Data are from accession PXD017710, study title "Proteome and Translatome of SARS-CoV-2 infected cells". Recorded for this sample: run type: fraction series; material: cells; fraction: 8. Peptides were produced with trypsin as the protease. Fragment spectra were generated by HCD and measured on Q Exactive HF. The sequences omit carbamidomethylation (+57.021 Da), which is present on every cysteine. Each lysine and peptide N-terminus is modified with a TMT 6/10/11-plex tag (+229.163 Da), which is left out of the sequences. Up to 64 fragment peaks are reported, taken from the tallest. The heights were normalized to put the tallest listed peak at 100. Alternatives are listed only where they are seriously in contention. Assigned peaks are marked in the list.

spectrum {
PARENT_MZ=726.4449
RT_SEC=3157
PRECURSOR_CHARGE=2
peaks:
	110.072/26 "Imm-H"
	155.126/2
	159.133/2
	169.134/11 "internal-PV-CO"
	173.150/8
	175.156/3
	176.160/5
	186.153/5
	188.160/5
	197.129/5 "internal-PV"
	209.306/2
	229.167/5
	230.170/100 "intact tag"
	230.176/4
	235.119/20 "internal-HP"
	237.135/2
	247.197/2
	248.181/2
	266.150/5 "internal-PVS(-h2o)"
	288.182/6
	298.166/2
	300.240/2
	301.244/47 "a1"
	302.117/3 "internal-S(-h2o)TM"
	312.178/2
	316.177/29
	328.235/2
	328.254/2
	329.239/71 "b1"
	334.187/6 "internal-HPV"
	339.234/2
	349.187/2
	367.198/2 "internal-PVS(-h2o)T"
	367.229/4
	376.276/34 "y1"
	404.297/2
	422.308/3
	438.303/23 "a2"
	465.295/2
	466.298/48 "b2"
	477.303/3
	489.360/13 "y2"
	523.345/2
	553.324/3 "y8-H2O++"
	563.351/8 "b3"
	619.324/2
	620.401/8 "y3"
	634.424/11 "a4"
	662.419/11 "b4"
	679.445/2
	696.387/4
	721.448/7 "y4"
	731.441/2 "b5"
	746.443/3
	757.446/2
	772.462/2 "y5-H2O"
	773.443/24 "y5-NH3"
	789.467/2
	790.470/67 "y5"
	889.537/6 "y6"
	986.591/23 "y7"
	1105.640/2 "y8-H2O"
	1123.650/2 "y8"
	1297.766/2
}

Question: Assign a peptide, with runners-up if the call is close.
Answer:
1. VHPVS(-h2o)TMIK | high, 90%

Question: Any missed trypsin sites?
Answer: Zero missed sites.

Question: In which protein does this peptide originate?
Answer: L-lactate dehydrogenase A chain (LDHA, P00338), residues 270 to 278.